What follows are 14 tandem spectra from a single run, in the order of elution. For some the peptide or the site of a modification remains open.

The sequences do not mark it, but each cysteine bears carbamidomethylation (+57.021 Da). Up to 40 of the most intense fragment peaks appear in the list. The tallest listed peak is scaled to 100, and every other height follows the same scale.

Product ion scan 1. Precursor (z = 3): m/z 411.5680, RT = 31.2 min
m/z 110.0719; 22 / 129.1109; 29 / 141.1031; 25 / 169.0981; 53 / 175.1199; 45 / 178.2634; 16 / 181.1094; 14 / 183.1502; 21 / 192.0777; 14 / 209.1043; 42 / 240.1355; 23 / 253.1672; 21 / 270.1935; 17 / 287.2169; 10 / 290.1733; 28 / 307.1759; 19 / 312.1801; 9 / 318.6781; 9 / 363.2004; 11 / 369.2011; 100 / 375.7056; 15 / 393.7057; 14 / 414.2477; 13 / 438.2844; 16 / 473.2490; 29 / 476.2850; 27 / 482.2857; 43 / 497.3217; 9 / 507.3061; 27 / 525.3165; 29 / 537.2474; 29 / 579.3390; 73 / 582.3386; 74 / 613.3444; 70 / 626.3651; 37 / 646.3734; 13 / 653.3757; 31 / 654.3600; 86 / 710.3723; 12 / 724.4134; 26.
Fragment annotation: 175.1199 (y1+ +R), 312.1801 (y2+ +H), 369.2011 (y3+ +G), 482.2857 (y4+ +I), 579.3390 (y5+ +P), 290.1733 (y5++), 270.1935 (b2+ +IR), 438.2844 (b4+ +PA), 525.3165 (b5+ +S), 654.3600 (b6+ +E), 473.2490 (y9-H2O++), 253.1672 (b2-NH3+), 507.3061 (b5-H2O+), 318.6781 (b6-H2O++), 497.3217 (a5+), 626.3651 (a6+), 141.1031 (PA-CO internal), 169.0981 (PA internal), 110.0719 (imm(H))
Rank 1: IRPASEPIGHR
Probability correct: 99%
Modified residues: none; Molecular formula: C53H89N19O15; Share of listed intensity explained: 57%; Bonds covered: 8 of 10; Order not shown by the fragments: I1-R2, P3-A4

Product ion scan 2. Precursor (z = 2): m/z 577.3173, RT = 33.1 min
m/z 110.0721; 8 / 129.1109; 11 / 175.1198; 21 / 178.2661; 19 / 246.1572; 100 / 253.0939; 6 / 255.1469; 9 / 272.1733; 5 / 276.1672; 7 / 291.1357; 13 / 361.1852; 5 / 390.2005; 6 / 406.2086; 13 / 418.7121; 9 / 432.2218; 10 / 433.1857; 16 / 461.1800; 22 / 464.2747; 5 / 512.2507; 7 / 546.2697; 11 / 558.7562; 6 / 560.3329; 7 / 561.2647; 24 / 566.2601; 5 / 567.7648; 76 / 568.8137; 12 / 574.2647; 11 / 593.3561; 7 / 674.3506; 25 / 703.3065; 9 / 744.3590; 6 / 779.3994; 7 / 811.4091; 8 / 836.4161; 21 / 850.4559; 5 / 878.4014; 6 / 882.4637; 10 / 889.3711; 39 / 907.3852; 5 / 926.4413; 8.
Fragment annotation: 175.1198 (y1+ +R), 272.1733 (y2+ +P), 593.3561 (y5+ +HAL), 850.4559 (y7+ +QE), 882.4637 (b7+), 255.1469 (y2-NH3+), 110.0721 (imm(H))
Rank 1: FRQEHALPR
Probability correct: 90%
Modified residues: none; Molecular formula: C51H80N18O13; Share of listed intensity explained: 11%; Bonds covered: 4 of 8; Order not shown by the fragments: F1-R2, Q3-E4, H5-L7
Likely co-fragmented peptide: EPDHLEADAR, charge 2, m/z 576.77; its peaks: 246.1572 (y2+), 361.1852 (y3+), 432.2218 (y4+), 561.2647 (y5+), 674.3506 (y6+), 811.4091 (y7+), 907.3852 (b8+), 926.4413 (y8+)

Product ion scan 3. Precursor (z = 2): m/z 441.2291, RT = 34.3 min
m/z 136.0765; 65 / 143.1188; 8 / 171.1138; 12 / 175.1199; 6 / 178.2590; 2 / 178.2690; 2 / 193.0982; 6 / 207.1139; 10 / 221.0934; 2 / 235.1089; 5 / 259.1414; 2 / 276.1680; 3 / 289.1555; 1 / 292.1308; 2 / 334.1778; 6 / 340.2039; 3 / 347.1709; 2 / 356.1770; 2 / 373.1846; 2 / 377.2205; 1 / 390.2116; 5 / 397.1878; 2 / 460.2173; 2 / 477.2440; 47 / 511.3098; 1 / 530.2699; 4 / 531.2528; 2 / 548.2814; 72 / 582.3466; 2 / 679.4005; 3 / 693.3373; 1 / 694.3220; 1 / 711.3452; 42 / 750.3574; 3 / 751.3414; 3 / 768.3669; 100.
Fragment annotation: 175.1199 (y1+ +R), 276.1680 (y2+ +T), 390.2116 (y3+ +N), 477.2440 (y4+ +S), 548.2814 (y5+ +A), 711.3452 (y6+ +Y), 356.1770 (y6++), 768.3669 (y7+ +G), 171.1138 (b2+ +LG), 334.1778 (b3+ +Y), 259.1414 (y2-NH3+), 373.1846 (y3-NH3+), 460.2173 (y4-NH3+), 530.2699 (y5-H2O+), 531.2528 (y5-NH3+), 693.3373 (y6-H2O+), 694.3220 (y6-NH3+), 347.1709 (y6-H2O++), 750.3574 (y7-H2O+), 751.3414 (y7-NH3+), 143.1188 (a2+), 193.0982 (GY-CO internal), 207.1139 (YA-CO internal), 221.0934 (GY internal), 235.1089 (YA internal), 292.1308 (GYA internal), 136.0765 (imm(Y))
Rank 1: LGYASNTR
Probability correct: 99%
Modified residues: none; Molecular formula: C37H60N12O13; Share of listed intensity explained: 96%; Bonds covered: 7 of 7; Order not shown by the fragments: none

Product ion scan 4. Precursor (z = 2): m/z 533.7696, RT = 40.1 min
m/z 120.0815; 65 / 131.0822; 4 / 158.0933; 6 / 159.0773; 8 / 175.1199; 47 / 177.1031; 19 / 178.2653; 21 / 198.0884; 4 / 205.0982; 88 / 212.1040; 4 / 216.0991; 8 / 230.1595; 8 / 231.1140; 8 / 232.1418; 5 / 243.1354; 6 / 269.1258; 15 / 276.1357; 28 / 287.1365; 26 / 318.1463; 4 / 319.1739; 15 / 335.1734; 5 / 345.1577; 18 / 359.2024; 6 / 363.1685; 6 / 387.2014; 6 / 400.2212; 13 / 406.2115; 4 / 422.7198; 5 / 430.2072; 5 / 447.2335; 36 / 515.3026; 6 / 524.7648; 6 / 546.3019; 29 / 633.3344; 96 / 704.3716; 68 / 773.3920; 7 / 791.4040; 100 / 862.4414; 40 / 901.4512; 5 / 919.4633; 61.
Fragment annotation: 175.1199 (y1+ +R), 232.1418 (y2+ +G), 319.1739 (y3+ +S), 447.2335 (y4+ +Q), 546.3019 (y5+ +V), 633.3344 (y6+ +S), 704.3716 (y7+ +A), 791.4040 (y8+ +S), 862.4414 (y9+ +A), 919.4633 (y10+ +G), 205.0982 (b2+ +FG), 276.1357 (b3+ +A), 363.1685 (b4+ +S), 158.0933 (y1-NH3+), 430.2072 (y4-NH3+), 773.3920 (y8-H2O+), 387.2014 (y8-H2O++), 422.7198 (y9-H2O++), 901.4512 (y10-H2O+), 345.1577 (b4-H2O+), 177.1031 (a2+), 335.1734 (a4+), 524.7648 (parent-H2O++), 131.0822 (AS-CO internal), 159.0773 (AS internal), 198.0884 (QS-H2O internal), 216.0991 (QS internal), 287.1365 (GASA internal), 120.0815 (imm(F))
Rank 1: FGASASVQSGR
Probability correct: 99%
Modified residues: none; Molecular formula: C44H71N15O16; Share of listed intensity explained: 90%; Bonds covered: 10 of 10; Order not shown by the fragments: none

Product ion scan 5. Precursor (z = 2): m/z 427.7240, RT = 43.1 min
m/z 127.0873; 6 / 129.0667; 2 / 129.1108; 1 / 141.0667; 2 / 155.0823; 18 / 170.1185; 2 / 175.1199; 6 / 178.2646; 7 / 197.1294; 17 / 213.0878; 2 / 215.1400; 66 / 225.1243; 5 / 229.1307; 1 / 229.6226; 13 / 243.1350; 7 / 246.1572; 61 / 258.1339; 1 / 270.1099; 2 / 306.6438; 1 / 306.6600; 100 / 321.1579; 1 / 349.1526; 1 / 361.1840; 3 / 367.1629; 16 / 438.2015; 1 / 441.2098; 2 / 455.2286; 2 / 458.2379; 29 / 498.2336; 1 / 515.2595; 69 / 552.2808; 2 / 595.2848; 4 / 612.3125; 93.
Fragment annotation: 175.1199 (y1+ +R), 246.1572 (y2+ +A), 361.1840 (y3+ +D), 458.2379 (y4+ +P), 229.6226 (y4++), 515.2595 (y5+ +G), 258.1339 (y5++), 612.3125 (y6+ +P), 306.6600 (y6++), 243.1350 (b2+ +EL), 229.1307 (y2-NH3+), 441.2098 (y4-NH3+), 498.2336 (y5-NH3+), 595.2848 (y6-NH3+), 225.1243 (b2-H2O+), 215.1400 (a2+), 127.0873 (PG-CO internal), 155.0823 (PG internal), 213.0878 (PD internal), 270.1099 (GPD internal), 367.1629 (PGPD internal), 438.2015 (PGPDA internal)
Rank 1: ELPGPDAR
Probability correct: 99%
Modified residues: none; Molecular formula: C36H59N11O13; Share of listed intensity explained: 93%; Bonds covered: 6 of 7; Order not shown by the fragments: E1-L2

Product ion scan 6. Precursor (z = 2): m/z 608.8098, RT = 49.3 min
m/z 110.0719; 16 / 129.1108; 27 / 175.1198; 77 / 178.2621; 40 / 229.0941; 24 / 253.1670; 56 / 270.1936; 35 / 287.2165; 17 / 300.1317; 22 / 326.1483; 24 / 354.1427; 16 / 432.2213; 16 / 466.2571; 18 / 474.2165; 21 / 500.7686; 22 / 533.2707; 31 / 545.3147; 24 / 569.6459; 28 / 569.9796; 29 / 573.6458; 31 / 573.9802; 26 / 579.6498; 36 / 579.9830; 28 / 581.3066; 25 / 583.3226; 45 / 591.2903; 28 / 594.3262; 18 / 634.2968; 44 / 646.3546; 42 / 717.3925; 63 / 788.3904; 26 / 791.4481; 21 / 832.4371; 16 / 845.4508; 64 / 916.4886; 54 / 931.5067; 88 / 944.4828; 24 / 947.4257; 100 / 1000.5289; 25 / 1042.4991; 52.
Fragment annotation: 175.1198 (y1+ +R), 634.2968 (y5+), 947.4257 (y8+ +PTD), 474.2165 (y8++), 270.1936 (b2+ +LR), 583.3226 (b5+ +PTD), 1042.4991 (b9+), 253.1670 (b2-NH3+)
Rank 1: LRPTDSAWDR
Probability correct: 90%
Modified residues: none; Molecular formula: C52H81N17O17; Share of listed intensity explained: 31%; Bonds covered: 3 of 9; Order not shown by the fragments: L1-R2, P3-D5, S6-D9

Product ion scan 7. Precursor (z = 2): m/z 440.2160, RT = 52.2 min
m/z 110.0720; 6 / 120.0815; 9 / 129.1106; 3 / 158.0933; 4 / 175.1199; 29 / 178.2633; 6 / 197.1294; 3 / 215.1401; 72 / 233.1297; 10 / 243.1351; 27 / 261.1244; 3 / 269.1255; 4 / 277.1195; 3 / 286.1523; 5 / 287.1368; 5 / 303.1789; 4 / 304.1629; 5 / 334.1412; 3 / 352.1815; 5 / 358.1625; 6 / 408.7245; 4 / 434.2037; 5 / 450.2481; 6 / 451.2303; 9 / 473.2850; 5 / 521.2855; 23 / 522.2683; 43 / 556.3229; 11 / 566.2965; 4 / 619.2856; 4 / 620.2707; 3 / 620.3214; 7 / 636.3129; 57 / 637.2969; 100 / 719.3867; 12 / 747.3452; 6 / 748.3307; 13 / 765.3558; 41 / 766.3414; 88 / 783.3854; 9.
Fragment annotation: 175.1199 (y1+ +R), 304.1629 (y2+ +E), 451.2303 (y3+ +F), 522.2683 (y4+ +A), 637.2969 (y5+ +D), 766.3414 (y6+ +E), 243.1351 (b2+ +IE), 358.1625 (b3+ +D), 158.0933 (y1-NH3+), 286.1523 (y2-H2O+), 287.1368 (y2-NH3+), 434.2037 (y3-NH3+), 619.2856 (y5-H2O+), 620.2707 (y5-NH3+), 748.3307 (y6-H2O+), 215.1401 (a2+), 277.1195 (FE internal), 334.1412 (DAF internal), 120.0815 (imm(F))
Rank 1: IEDAFER
Probability correct: 45%
Also possible: EIDAFER 25%

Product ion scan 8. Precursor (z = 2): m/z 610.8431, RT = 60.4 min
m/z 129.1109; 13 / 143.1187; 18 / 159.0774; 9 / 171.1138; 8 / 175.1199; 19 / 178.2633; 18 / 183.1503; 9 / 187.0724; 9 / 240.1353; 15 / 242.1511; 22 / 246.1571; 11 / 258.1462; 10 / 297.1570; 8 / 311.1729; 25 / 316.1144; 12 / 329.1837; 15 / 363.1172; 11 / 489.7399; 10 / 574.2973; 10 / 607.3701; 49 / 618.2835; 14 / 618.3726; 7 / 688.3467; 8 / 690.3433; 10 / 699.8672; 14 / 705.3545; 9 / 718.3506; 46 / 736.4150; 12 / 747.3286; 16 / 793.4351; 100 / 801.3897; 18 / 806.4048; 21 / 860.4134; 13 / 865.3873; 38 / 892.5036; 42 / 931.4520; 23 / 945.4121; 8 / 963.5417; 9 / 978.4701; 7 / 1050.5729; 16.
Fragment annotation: 175.1199 (y1+ +R), 607.3701 (y5+), 736.4150 (y6+ +E), 793.4351 (y7+ +G), 892.5036 (y8+ +V), 963.5417 (y9+ +A), 1050.5729 (y10+ +S), 171.1138 (b2+ +GL), 258.1462 (b3+ +S), 329.1837 (b4+ +A), 240.1353 (b3-H2O+), 311.1729 (b4-H2O+), 143.1187 (a2+), 159.0774 (SA internal), 187.0724 (GE internal)
Rank 1: GLSAVGEPVVHR
Probability correct: 99%
Modified residues: none; Molecular formula: C53H89N17O16; Share of listed intensity explained: 49%; Bonds covered: 7 of 11; Order not shown by the fragments: G1-L2, P8-H11
Likely co-fragmented peptide: MCALEGAEDAR, charge 2, m/z 611.77; its peaks: 246.1571 (y2+), 363.1172 (b3+), 618.2835 (y6+), 747.3286 (y7+), 860.4134 (y8+), 931.4520 (y9+)

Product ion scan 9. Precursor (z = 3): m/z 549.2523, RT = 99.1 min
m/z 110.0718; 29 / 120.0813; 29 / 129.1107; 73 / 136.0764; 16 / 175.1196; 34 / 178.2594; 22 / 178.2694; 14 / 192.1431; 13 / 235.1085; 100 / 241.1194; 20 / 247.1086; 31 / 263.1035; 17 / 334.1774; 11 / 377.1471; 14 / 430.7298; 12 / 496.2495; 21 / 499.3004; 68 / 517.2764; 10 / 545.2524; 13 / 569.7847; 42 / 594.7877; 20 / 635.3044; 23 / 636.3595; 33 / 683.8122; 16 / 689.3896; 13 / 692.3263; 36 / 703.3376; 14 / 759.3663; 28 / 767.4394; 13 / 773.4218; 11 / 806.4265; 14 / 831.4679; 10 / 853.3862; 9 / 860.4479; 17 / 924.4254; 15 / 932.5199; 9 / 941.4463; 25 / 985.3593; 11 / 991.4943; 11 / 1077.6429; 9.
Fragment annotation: 175.1196 (y1+ +R), 499.3004 (y4+ +PNL), 636.3595 (y5+ +H), 773.4218 (y6+ +H), 860.4479 (y7+ +S), 430.7298 (y7++), 991.4943 (y8+ +M), 496.2495 (y8++), 569.7847 (y9++ +F), 635.3044 (y10++ +M), 692.3263 (y11++ +N), 263.1035 (b2+ +DF), 377.1471 (b3+ +N), 683.8122 (y11-NH3++), 235.1085 (a2+), 110.0718 (imm(H)), 120.0813 (imm(F))
Rank 1: DFNMFMSHHPNLR
Probability correct: 99%
Modified residues: none; Molecular formula: C72H104N22O19S2; Share of listed intensity explained: 55%; Bonds covered: 9 of 12; Order not shown by the fragments: D1-F2, P10-L12

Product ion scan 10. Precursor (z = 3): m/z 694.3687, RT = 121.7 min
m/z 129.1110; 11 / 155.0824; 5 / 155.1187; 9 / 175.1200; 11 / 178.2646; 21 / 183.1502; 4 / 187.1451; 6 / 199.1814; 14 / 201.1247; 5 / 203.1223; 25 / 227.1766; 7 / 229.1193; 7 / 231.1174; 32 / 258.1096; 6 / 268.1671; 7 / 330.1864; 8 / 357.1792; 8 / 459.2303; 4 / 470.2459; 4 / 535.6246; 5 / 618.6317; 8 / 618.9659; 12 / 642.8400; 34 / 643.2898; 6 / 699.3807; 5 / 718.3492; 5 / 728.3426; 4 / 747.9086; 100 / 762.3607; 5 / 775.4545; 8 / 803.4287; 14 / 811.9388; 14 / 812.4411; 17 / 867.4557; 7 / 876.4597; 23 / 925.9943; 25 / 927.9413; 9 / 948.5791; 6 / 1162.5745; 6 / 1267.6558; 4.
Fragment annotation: 175.1200 (y1+ +R), 642.8400 (y11++), 699.3807 (y12++ +I), 747.9086 (y13++ +P), 811.9388 (y14++ +Q), 876.4597 (y15++ +E), 925.9943 (y16++ +V), 231.1174 (b2+ +VM), 330.1864 (b3+ +V), 459.2303 (b4+ +E), 1267.6558 (y11-NH3+), 803.4287 (y14-NH3++), 867.4557 (y15-H2O++), 203.1223 (a2+), 201.1247 (VE-CO internal), 229.1193 (VE internal), 258.1096 (EQ internal), 357.1792 (VEQ internal), 812.4411 (y14++ iso1)
Rank 1: VMVEQPIPMNAGCLRPIR
Probability correct: 90%
Modified residues: only the fixed ones; Molecular formula: C89H153N27O24S3; Share of listed intensity explained: 68%; Bonds covered: 7 of 17; Order not shown by the fragments: V1-M2, P8-I17

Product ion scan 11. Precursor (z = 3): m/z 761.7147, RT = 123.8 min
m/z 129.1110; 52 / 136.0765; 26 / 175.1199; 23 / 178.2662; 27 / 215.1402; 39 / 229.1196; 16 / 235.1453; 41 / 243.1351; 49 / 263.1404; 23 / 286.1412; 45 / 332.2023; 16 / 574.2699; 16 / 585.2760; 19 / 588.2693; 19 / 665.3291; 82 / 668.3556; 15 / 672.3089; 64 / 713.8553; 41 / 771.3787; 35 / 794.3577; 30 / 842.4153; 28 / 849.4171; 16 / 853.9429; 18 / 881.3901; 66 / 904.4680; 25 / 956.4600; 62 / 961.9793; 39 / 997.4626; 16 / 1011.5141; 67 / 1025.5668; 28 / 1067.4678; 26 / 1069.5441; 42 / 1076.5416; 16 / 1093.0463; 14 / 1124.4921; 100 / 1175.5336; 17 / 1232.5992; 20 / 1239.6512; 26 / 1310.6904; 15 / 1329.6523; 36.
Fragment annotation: 175.1199 (y1+ +R), 585.2760 (y5+), 672.3089 (y6+ +S), 771.3787 (y7+ +V), 842.4153 (y8+ +A), 956.4600 (y9+ +N), 1069.5441 (y10+ +L), 1239.6512 (y12+ +GL), 1310.6904 (y13+ +A), 849.4171 (y17++), 243.1351 (b2+ +IE), 215.1402 (a2+)
Rank 1: IEETLENGSAGLLNAVSGTHDR
Probability correct: 99%
Modified residues: none; Molecular formula: C94H155N29O37; Share of listed intensity explained: 31%; Bonds covered: 11 of 21; Order not shown by the fragments: I1-E2, E3-L5, E6-S9, G11-L12, G18-D21

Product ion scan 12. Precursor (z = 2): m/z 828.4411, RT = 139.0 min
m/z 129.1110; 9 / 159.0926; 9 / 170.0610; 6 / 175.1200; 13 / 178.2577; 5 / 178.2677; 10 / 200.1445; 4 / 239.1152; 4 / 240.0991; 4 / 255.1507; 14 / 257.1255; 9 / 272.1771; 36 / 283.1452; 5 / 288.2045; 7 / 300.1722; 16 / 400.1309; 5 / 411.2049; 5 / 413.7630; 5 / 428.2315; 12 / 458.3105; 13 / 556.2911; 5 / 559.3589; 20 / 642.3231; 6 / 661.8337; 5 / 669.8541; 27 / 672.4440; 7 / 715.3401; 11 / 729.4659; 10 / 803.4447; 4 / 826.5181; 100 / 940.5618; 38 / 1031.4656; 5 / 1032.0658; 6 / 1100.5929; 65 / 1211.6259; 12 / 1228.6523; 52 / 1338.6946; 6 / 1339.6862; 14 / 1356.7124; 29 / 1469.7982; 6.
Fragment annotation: 175.1200 (y1+ +R), 288.2045 (y2+ +I), 458.3105 (y4+ +GL), 559.3589 (y5+ +T), 672.4440 (y6+ +L), 729.4659 (y7+ +G), 826.5181 (y8+ +P), 413.7630 (y8++), 940.5618 (y9+ +N), 1100.5929 (y10+ +C), 1228.6523 (y11+ +Q), 1356.7124 (y12+ +Q), 1469.7982 (y13+ +L), 300.1722 (b2+ +WL), 428.2315 (b3+ +Q), 556.2911 (b4+ +Q), 1211.6259 (y11-NH3+), 1338.6946 (y12-H2O+), 1339.6862 (y12-NH3+), 669.8541 (y12-H2O++), 411.2049 (b3-NH3+), 272.1771 (a2+), 257.1255 (QQ internal), 159.0926 (imm(W))
Rank 1: WLQQCNPGLTGLIR
Probability correct: 99%
Modified residues: only the fixed ones; Molecular formula: C73H118N22O20S; Share of listed intensity explained: 83%; Bonds covered: 12 of 13; Order not shown by the fragments: G11-L12

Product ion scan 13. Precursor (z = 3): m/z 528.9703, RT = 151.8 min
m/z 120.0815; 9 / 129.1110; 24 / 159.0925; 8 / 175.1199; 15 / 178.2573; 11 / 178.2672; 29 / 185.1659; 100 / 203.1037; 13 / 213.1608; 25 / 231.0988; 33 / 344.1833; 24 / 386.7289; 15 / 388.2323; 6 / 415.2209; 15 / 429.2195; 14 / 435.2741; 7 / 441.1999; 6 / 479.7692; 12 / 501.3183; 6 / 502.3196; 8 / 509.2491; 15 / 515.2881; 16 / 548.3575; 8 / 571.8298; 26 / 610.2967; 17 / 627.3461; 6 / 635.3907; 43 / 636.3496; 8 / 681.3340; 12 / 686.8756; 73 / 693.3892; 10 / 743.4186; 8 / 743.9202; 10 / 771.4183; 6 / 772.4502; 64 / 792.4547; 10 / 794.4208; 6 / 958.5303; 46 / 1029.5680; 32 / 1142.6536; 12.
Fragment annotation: 175.1199 (y1+ +R), 435.2741 (y3+ +FI), 548.3575 (y4+ +L), 635.3907 (y5+ +S), 772.4502 (y6+ +H), 386.7289 (y6++), 958.5303 (y7+ +W), 479.7692 (y7++), 1029.5680 (y8+ +A), 515.2881 (y8++), 1142.6536 (y9+ +L), 571.8298 (y9++), 636.3496 (y10++ +E), 686.8756 (y11++ +T), 743.4186 (y12++ +I), 213.1608 (b2+ +VI), 627.3461 (y10-H2O++), 185.1659 (a2+), 203.1037 (TE-CO internal), 231.0988 (TE internal), 344.1833 (ITE internal), 415.2209 (TELA internal), 120.0815 (imm(F)), 159.0925 (imm(W)), 743.9202 (y12++ iso1)
Rank 1: VITELAWHSLFIR
Probability correct: 99%
Modified residues: none; Molecular formula: C76H117N19O18; Share of listed intensity explained: 78%; Bonds covered: 11 of 12; Order not shown by the fragments: F11-I12

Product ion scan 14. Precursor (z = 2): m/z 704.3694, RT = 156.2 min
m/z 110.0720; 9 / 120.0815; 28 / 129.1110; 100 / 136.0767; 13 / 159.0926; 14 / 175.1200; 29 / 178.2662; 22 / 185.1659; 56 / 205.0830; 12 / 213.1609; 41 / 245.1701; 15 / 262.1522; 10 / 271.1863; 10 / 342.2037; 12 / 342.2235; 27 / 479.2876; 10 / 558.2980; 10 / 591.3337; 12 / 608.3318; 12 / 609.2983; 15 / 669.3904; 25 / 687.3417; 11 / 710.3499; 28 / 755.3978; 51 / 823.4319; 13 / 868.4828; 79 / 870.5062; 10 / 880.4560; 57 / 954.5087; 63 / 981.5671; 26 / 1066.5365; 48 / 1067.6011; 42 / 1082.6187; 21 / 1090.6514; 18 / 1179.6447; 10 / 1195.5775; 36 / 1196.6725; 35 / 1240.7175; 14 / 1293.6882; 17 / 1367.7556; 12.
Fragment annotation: 175.1200 (y1+ +R), 262.1522 (y2+ +S), 609.2983 (y5+ +AFE), 710.3499 (y6+ +T), 823.4319 (y7+ +L), 880.4560 (y8+ +G), 1066.5365 (y9+ +W), 1195.5775 (y10+ +E), 213.1609 (b2+ +VL), 342.2037 (b3+ +E), 185.1659 (a2+), 120.0815 (imm(F)), 159.0926 (imm(W))
Rank 1: VLEWGLTAFESR
Probability correct: 99%
Modified residues: none; Molecular formula: C65H98N16O19; Share of listed intensity explained: 36%; Bonds covered: 8 of 11; Order not shown by the fragments: V1-L2, A8-E10

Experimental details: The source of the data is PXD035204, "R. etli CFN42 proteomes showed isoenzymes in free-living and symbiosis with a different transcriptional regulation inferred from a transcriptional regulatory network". Organism: Rhizobium etli CFN 42. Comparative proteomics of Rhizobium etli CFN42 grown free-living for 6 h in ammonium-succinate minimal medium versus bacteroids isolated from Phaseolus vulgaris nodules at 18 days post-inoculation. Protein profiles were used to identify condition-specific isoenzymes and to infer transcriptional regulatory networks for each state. The sample: strain: CFN42; material: bacteroids from root nodules; setting: symbiosis with Phaseolus vulgaris; time: 18 days post-inoculation. The protease here was trypsin. The spectra come from LTQ, and fragmentation was by HCD.